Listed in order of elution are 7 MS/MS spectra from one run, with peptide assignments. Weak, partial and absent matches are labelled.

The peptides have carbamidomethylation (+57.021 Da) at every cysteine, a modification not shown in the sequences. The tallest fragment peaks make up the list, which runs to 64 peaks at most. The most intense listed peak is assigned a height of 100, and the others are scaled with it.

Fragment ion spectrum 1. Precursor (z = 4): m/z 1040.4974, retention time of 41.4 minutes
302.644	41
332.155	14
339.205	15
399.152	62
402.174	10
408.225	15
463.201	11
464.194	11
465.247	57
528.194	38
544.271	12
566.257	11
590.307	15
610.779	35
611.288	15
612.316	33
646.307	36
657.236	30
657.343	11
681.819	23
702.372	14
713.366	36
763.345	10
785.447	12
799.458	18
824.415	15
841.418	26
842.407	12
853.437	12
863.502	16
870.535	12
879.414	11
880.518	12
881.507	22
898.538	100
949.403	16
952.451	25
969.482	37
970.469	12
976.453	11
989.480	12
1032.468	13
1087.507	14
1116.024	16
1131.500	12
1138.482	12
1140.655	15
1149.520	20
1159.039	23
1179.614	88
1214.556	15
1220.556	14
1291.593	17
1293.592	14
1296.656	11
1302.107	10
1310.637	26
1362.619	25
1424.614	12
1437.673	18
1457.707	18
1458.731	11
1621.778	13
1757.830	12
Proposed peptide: LKLTQTNVPADDEEGTQSGWQTHYFMPIQQTFGFGGK with an M+2 precursor (confidence 0.80) / LKLTQTNVPADDEEGTQSGWQ[+0.9840]THYFMPIQQTFGFGGK with an M+1 precursor (confidence 0.05)
The extra dalton could be deamidation or an isotope peak.
From protein: Activator of 90 kDa heat shock protein ATPase (EmuJ_000241900, A0A087W232)
Interpreted peaks (best match):
302.644	41	unassigned
332.155	14	unassigned
339.205	15	int(PIQ)
399.152	62	int(PADD)
402.174	10	int(THY)
408.225	15	y4
463.201	11	unassigned
464.194	11	unassigned
465.247	57	y5
528.194	38	int(PADDE)
544.271	12	unassigned
566.257	11	unassigned
590.307	15	y11^2
610.779	35	unassigned
611.288	15	unassigned
612.316	33	y6
646.307	36	unassigned
657.236	30	int(PADDEE)
657.343	11	unassigned
681.819	23	unassigned
702.372	14	unassigned
713.366	36	y7
763.345	10	unassigned
785.447	12	unassigned
799.458	18	b7
824.415	15	unassigned
841.418	26	y8
842.407	12	unassigned
853.437	12	unassigned
863.502	16	unassigned
870.535	12	a8
879.414	11	y15^2
880.518	12	b8-H2O
881.507	22	b8-NH3
898.538	100	b8
949.403	16	unassigned
952.451	25	y9-NH3
969.482	37	y9
970.469	12	unassigned
976.453	11	unassigned
989.480	12	unassigned
1032.468	13	unassigned
1087.507	14	unassigned
1116.024	16	unassigned
1131.500	12	unassigned
1138.482	12	unassigned
1140.655	15	unassigned
1149.520	20	unassigned
1159.039	23	y20^2
1179.614	88	y11
1214.556	15	y21-NH3^2
1220.556	14	unassigned
1291.593	17	unassigned
1293.592	14	y23-NH3^2
1296.656	11	b12
1302.107	10	y23^2
1310.637	26	y12
1362.619	25	unassigned
1424.614	12	unassigned
1437.673	18	unassigned
1457.707	18	y13
1458.731	11	unassigned
1621.778	13	unassigned
1757.830	12	y15

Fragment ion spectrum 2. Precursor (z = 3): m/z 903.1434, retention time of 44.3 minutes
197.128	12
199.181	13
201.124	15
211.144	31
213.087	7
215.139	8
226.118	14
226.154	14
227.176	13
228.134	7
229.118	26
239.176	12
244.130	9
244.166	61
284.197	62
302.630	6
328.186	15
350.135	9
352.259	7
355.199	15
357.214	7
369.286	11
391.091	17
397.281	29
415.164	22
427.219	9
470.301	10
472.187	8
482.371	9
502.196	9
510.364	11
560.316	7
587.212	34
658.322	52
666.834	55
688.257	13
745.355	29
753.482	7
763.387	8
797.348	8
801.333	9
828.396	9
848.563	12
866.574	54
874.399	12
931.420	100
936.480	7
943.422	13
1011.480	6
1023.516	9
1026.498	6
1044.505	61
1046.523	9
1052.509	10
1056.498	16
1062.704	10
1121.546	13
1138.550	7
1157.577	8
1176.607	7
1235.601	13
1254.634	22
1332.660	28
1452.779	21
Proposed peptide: GILLLDKLPVCDDPIIGESPGMEPK with an M+1 precursor (confidence 0.99)
Share of listed intensity explained: 69%; Cleavages seen: 12 of 24; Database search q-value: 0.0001; From protein: Ubiquitin carboxyl-terminal hydrolase (EmuJ_000957900, A0A068YI49)
Interpreted peaks:
197.128	12	int(PV)
199.181	13	int(IL-CO)
201.124	15	int(LD-CO)
211.144	31	int(LP)
213.087	7	int(DP)
215.139	8	unassigned
226.118	14	unassigned
226.154	14	y2-H2O
227.176	13	int(IL)
228.134	7	unassigned
229.118	26	int(LD)
239.176	12	unassigned
244.130	9	int(DK)
244.166	61	y2
284.197	62	b3
302.630	6	unassigned
328.186	15	unassigned
350.135	9	unassigned
352.259	7	unassigned
355.199	15	y3-H2O
357.214	7	int(LDK)
369.286	11	a4
391.091	17	int(CDD)
397.281	29	b4
415.164	22	int(PGME)
427.219	9	unassigned
470.301	10	int(LLDK)
472.187	8	int(PVCD)
482.371	9	a5
502.196	9	unassigned
510.364	11	b5
560.316	7	unassigned
587.212	34	int(PVCDD)
658.322	52	y6
666.834	55	unassigned
688.257	13	unassigned
745.355	29	y7
753.482	7	b7
763.387	8	unassigned
797.348	8	unassigned
801.333	9	unassigned
828.396	9	unassigned
848.563	12	b8-H2O
866.574	54	b8
874.399	12	y8
931.420	100	y9
936.480	7	unassigned
943.422	13	unassigned
1011.480	6	unassigned
1023.516	9	unassigned
1026.498	6	y10-H2O
1044.505	61	y10
1046.523	9	unassigned
1052.509	10	unassigned
1056.498	16	unassigned
1062.704	10	unassigned
1121.546	13	unassigned
1138.550	7	unassigned
1157.577	8	unassigned
1176.607	7	unassigned
1235.601	13	unassigned
1254.634	22	y12
1332.660	28	unassigned
1452.779	21	b13

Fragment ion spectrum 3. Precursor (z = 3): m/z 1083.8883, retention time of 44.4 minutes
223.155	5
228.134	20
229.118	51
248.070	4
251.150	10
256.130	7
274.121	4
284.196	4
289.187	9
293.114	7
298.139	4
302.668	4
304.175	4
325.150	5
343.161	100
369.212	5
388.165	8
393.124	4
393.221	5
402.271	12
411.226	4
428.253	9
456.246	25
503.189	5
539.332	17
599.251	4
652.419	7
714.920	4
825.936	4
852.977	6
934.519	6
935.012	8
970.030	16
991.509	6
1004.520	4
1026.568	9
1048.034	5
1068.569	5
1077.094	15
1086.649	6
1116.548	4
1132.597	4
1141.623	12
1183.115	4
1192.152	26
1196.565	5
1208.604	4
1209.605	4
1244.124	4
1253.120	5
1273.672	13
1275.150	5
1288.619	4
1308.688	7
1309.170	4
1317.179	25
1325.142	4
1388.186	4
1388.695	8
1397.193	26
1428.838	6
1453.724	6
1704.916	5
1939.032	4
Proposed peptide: DINLCSYTETLAYFESVRPTHVIHLAAK with an M+1 precursor (confidence 0.99)
Share of listed intensity explained: 82%; Cleavages seen: 18 of 27; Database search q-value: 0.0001; From protein: GDP-L-fucose synthase (EmuJ_000476900, A0A068Y5G1)
Interpreted peaks:
223.155	5	int(IH-CO)
228.134	20	int(IN)
229.118	51	b2
248.070	4	int(CS)
251.150	10	int(IH)
256.130	7	unassigned
274.121	4	int(LC)
284.196	4	unassigned
289.187	9	y3
293.114	7	unassigned
298.139	4	unassigned
302.668	4	unassigned
304.175	4	unassigned
325.150	5	b3-H2O
343.161	100	b3
369.212	5	unassigned
388.165	8	int(NLC)
393.124	4	unassigned
393.221	5	int(HLAA)
402.271	12	y4
411.226	4	unassigned
428.253	9	a4
456.246	25	b4
503.189	5	unassigned
539.332	17	y5
599.251	4	b5-NH3
652.419	7	y6
714.920	4	y13^2
825.936	4	unassigned
852.977	6	y15^2
934.519	6	y16^2
935.012	8	y16^2+i
970.030	16	y17^2
991.509	6	unassigned
1004.520	4	unassigned
1026.568	9	y18^2
1048.034	5	unassigned
1068.569	5	y19-NH3^2
1077.094	15	y19^2
1086.649	6	y10
1116.548	4	unassigned
1132.597	4	y20-H2O^2
1141.623	12	y20^2
1183.115	4	y21-H2O^2
1192.152	26	y21^2
1196.565	5	unassigned
1208.604	4	unassigned
1209.605	4	unassigned
1244.124	4	unassigned
1253.120	5	unassigned
1273.672	13	y22^2
1275.150	5	unassigned
1288.619	4	unassigned
1308.688	7	y23-NH3^2
1309.170	4	unassigned
1317.179	25	y23^2
1325.142	4	unassigned
1388.186	4	y24-H2O^2
1388.695	8	y24-NH3^2
1397.193	26	y24^2
1428.838	6	y13
1453.724	6	y25^2
1704.916	5	unassigned
1939.032	4	y17

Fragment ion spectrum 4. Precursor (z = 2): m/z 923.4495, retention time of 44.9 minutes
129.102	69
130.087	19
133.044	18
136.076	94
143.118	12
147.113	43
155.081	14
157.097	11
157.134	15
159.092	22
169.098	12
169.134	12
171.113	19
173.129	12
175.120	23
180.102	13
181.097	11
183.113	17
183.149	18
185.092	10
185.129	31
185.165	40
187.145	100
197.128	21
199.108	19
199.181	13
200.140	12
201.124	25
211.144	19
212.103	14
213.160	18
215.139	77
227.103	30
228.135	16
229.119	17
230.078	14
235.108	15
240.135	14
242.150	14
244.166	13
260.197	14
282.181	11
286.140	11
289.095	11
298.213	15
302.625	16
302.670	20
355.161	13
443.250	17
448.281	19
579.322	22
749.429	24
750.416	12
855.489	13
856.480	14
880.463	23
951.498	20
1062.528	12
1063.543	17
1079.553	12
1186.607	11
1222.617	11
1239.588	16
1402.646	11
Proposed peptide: TLLDYCQAMGIMSTLK with an M+1 precursor (confidence 0.99)
Share of listed intensity explained: 53%; Cleavages seen: 11 of 15; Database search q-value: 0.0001; From protein: histidine--tRNA ligase (EmuJ_001008100, A0A068YCT0)
Interpreted peaks:
129.102	69	y1-H2O
130.087	19	y1-NH3
133.044	18	imm(C(cam))
136.076	94	imm(Y)
143.118	12	int(GI-CO)
147.113	43	y1
155.081	14	unassigned
157.097	11	unassigned
157.134	15	unassigned
159.092	22	unassigned
169.098	12	unassigned
169.134	12	unassigned
171.113	19	int(GI)
173.129	12	unassigned
175.120	23	unassigned
180.102	13	unassigned
181.097	11	unassigned
183.113	17	unassigned
183.149	18	unassigned
185.092	10	unassigned
185.129	31	unassigned
185.165	40	unassigned
187.145	100	a2
197.128	21	b2-H2O
199.108	19	unassigned
199.181	13	unassigned
200.140	12	unassigned
201.124	25	int(LD-CO)
211.144	19	unassigned
212.103	14	unassigned
213.160	18	unassigned
215.139	77	b2
227.103	30	unassigned
228.135	16	unassigned
229.119	17	int(LD)
230.078	14	unassigned
235.108	15	unassigned
240.135	14	unassigned
242.150	14	unassigned
244.166	13	unassigned
260.197	14	y2
282.181	11	unassigned
286.140	11	unassigned
289.095	11	int(CQ)
298.213	15	unassigned
302.625	16	unassigned
302.670	20	unassigned
355.161	13	unassigned
443.250	17	b4
448.281	19	y4
579.322	22	y5
749.429	24	y7
750.416	12	unassigned
855.489	13	unassigned
856.480	14	unassigned
880.463	23	y8
951.498	20	y9
1062.528	12	y10-NH3
1063.543	17	unassigned
1079.553	12	y10
1186.607	11	unassigned
1222.617	11	unassigned
1239.588	16	y11
1402.646	11	y12

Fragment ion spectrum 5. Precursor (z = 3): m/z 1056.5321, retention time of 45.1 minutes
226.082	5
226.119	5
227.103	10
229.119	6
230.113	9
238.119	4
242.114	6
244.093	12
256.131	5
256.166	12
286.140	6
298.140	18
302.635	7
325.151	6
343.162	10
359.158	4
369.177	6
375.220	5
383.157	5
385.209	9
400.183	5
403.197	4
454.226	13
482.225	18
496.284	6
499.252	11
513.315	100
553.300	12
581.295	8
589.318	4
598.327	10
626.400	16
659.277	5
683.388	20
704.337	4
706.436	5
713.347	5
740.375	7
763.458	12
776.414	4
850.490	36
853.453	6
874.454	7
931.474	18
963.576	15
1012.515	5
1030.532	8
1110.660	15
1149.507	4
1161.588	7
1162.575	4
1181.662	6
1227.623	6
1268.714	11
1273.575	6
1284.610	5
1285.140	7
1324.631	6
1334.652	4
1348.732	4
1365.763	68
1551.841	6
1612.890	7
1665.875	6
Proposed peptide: VGVENVDNSEVTQENWPSAFISHIPQLR with an M+2 precursor (confidence 0.65) / VGVENVDN[+0.9840]SEVTQENWPSAFISHIPQLR with an M+1 precursor (confidence 0.30)
The extra dalton could be deamidation or an isotope peak.
From protein: Dendritic cell protein (EmuJ_000914900, A0A068YAH5)
Interpreted peaks (best match):
226.082	5	int(EN-H2O)
226.119	5	int(PQ)
227.103	10	unassigned
229.119	6	int(VE)
230.113	9	int(TQ)
238.119	4	int(PSA-H2O)
242.114	6	unassigned
244.093	12	int(EN)
256.131	5	int(PSA)
256.166	12	b3
286.140	6	int(GVE)
298.140	18	unassigned
302.635	7	unassigned
325.151	6	int(VEN-H2O)
343.162	10	int(VEN)
359.158	4	int(TQE)
369.177	6	unassigned
375.220	5	unassigned
383.157	5	unassigned
385.209	9	b4
400.183	5	int(GVEN)
403.197	4	int(PSAF)
454.226	13	unassigned
482.225	18	b5-NH3
496.284	6	y4-NH3
499.252	11	b5
513.315	100	y4
553.300	12	unassigned
581.295	8	b6-NH3
589.318	4	unassigned
598.327	10	b6
626.400	16	y5
659.277	5	unassigned
683.388	20	y12^2
704.337	4	unassigned
706.436	5	unassigned
713.347	5	b7
740.375	7	unassigned
763.458	12	y6
776.414	4	unassigned
850.490	36	y7
853.453	6	unassigned
874.454	7	unassigned
931.474	18	unassigned
963.576	15	y8
1012.515	5	y17^2
1030.532	8	unassigned
1110.660	15	unassigned
1149.507	4	unassigned
1161.588	7	y20-NH3^2
1162.575	4	unassigned
1181.662	6	unassigned
1227.623	6	unassigned
1268.714	11	y11
1273.575	6	unassigned
1284.610	5	unassigned
1285.140	7	unassigned
1324.631	6	unassigned
1334.652	4	unassigned
1348.732	4	y12-NH3
1365.763	68	y12
1551.841	6	y13
1612.890	7	unassigned
1665.875	6	y14

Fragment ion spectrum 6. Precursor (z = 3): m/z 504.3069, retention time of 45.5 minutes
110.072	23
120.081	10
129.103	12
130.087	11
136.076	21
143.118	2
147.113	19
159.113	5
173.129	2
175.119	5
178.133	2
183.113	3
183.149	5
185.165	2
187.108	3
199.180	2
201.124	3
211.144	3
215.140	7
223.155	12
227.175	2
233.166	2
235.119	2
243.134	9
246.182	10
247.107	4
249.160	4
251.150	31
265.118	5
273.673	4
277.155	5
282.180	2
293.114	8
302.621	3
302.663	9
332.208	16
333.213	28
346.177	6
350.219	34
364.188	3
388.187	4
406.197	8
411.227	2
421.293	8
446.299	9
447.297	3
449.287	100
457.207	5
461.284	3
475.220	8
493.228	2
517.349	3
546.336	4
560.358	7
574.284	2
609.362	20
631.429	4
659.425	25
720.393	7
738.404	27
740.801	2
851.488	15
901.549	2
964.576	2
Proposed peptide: HLVVPLLEYLSVK with an M+1 precursor (confidence 0.99)
Share of listed intensity explained: 88%; Cleavages seen: 11 of 12; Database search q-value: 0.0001; From protein: Eukaryotic translation initiation factor 3 subunit E (A0A068Y1Y4)
Interpreted peaks:
110.072	23	imm(H)
120.081	10	unassigned
129.103	12	y1-H2O
130.087	11	y1-NH3
136.076	21	imm(Y)
143.118	2	unassigned
147.113	19	y1
159.113	5	int(SV-CO)
173.129	2	int(LS-CO)
175.119	5	unassigned
178.133	2	unassigned
183.113	3	int(LS-H2O)
183.149	5	int(PL-CO)
185.165	2	unassigned
187.108	3	int(SV)
199.180	2	int(LL-CO)
201.124	3	int(LS)
211.144	3	int(PL)
215.140	7	y4-NH3^2
223.155	12	a2
227.175	2	int(LL)
233.166	2	unassigned
235.119	2	unassigned
243.134	9	int(LE)
246.182	10	y2
247.107	4	unassigned
249.160	4	int(YL-CO)
251.150	31	b2
265.118	5	int(EY-CO)
273.673	4	b5^2
277.155	5	int(YL)
282.180	2	unassigned
293.114	8	int(EY)
302.621	3	unassigned
302.663	9	unassigned
332.208	16	b3-H2O
333.213	28	y3
346.177	6	int(YLS-H2O)
350.219	34	b3
364.188	3	int(YLS)
388.187	4	int(LEY-H2O)
406.197	8	int(LEY)
411.227	2	unassigned
421.293	8	a4
446.299	9	y4
447.297	3	unassigned
449.287	100	b4
457.207	5	unassigned
461.284	3	unassigned
475.220	8	unassigned
493.228	2	int(EYLS)
517.349	3	unassigned
546.336	4	b5
560.358	7	unassigned
574.284	2	unassigned
609.362	20	y5
631.429	4	a6
659.425	25	b6
720.393	7	y6-H2O
738.404	27	y6
740.801	2	unassigned
851.488	15	y7
901.549	2	b8
964.576	2	y8

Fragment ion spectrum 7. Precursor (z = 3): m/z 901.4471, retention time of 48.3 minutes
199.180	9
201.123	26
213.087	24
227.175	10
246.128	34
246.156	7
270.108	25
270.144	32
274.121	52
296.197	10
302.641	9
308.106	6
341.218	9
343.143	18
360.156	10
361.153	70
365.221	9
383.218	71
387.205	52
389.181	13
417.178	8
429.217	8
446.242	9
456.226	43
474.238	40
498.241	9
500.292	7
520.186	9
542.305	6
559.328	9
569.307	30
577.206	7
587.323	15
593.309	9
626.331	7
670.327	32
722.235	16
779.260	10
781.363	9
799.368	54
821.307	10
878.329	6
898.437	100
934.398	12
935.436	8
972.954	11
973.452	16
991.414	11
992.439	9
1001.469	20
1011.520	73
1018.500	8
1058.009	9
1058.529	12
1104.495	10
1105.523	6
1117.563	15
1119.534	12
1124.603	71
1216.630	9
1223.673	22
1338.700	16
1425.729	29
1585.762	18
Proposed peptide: SICLLLGPDFCSDVLIVETADHAR with an M+1 precursor (confidence 0.99)
Share of listed intensity explained: 80%; Cleavages seen: 18 of 23; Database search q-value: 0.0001; From protein: Major vault protein (EmuJ_000142500, M5A7J4)
Interpreted peaks:
199.180	9	int(LL-CO)
201.123	26	b2
213.087	24	int(PD)
227.175	10	int(LL)
246.128	34	int(IC-CO)
246.156	7	y2
270.108	25	int(GPD)
270.144	32	unassigned
274.121	52	int(IC)
296.197	10	unassigned
302.641	9	unassigned
308.106	6	int(FC)
341.218	9	unassigned
343.143	18	b3-H2O
360.156	10	int(PDF)
361.153	70	b3
365.221	9	unassigned
383.218	71	y3
387.205	52	int(ICL)
389.181	13	unassigned
417.178	8	int(GPDF)
429.217	8	unassigned
446.242	9	a4
456.226	43	b4-H2O
474.238	40	b4
498.241	9	y4
500.292	7	int(ICLL)
520.186	9	int(PDFC)
542.305	6	unassigned
559.328	9	a5
569.307	30	b5-H2O
577.206	7	unassigned
587.323	15	b5
593.309	9	unassigned
626.331	7	unassigned
670.327	32	y6
722.235	16	unassigned
779.260	10	unassigned
781.363	9	y7-H2O
799.368	54	y7
821.307	10	unassigned
878.329	6	unassigned
898.437	100	y8
934.398	12	unassigned
935.436	8	unassigned
972.954	11	y17^2
973.452	16	y17^2+i
991.414	11	unassigned
992.439	9	unassigned
1001.469	20	y18^2
1011.520	73	y9
1018.500	8	unassigned
1058.009	9	y19^2
1058.529	12	unassigned
1104.495	10	unassigned
1105.523	6	unassigned
1117.563	15	unassigned
1119.534	12	unassigned
1124.603	71	y10
1216.630	9	unassigned
1223.673	22	y11
1338.700	16	y12
1425.729	29	y13
1585.762	18	y14

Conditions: Biological source: Echinococcus multilocularis. Conditions of this sample: material: metacestode vesicle tissue; method: nanoLC C18, Q Exactive, data-dependent label-free. Enzymatic digestion was performed using trypsin. Fragmentation mode: HCD.